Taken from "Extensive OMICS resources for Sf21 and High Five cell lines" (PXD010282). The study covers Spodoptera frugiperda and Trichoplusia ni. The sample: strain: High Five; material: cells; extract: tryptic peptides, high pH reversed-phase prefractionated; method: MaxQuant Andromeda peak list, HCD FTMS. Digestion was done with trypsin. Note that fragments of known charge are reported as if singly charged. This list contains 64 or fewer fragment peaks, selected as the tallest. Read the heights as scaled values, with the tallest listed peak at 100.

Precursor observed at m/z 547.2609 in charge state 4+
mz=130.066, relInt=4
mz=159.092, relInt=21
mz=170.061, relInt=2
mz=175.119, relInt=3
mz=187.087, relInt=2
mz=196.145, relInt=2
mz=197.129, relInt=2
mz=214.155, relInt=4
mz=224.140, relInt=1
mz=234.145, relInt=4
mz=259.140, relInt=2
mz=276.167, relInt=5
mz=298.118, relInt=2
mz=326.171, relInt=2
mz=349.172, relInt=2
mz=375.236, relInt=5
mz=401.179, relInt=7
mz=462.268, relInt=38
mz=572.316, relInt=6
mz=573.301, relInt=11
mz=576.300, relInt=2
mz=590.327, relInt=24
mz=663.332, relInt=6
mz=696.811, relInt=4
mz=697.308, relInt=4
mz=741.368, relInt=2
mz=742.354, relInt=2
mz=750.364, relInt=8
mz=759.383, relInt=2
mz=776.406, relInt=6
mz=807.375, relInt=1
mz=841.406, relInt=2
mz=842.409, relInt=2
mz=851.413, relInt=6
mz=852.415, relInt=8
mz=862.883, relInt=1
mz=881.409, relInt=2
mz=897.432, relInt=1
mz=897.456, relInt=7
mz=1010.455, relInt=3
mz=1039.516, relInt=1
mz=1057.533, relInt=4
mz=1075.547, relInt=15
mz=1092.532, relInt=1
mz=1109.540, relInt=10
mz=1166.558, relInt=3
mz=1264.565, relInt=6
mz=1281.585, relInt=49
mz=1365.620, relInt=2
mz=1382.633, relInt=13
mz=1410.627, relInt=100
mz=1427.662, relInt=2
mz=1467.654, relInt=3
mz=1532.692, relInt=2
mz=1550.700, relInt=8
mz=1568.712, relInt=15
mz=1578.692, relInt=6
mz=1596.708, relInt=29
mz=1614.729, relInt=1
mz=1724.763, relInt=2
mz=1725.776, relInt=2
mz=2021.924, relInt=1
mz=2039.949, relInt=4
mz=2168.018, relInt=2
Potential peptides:
  REDKPRDPDGDEWQSVTR, 0.99
Modified residues: none | Chemical formula: C90H140N30O34 | Theoretical neutral mass: 2185.0148 Da | Precursor mass error: -0.1 ppm | Matched intensity: 76% | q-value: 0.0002 | Protein: Eukaryotic translation initiation factor 3 subunit A (LOC113502878, A0A7E5WI27) | Location: 1162-1179 | Measured neutral mass: 2185.014 Da | Residues whose order the peaks leave open: R1-D3, K4-D7, P8-D9
Peak labels:
159.092: immonium W
175.119: y1
259.140: y2-NH3
276.167: y2
375.236: y3
401.179: b3
462.268: y4
572.316: y5-H2O
573.301: y5-NH3
590.327: y5
696.811: b12-H2O²⁺
697.308: b12-NH3²⁺
759.383: y6-NH3
776.406: y6
862.883: b14²⁺
897.456: b7
1109.540: b9
1166.558: b10
1264.565: b11-NH3
1281.585: b11
1382.633: a12
1410.627: b12
1568.712: a13
1578.692: b13-H2O
1596.708: b13
1724.763: b14
1725.776: b14 iso1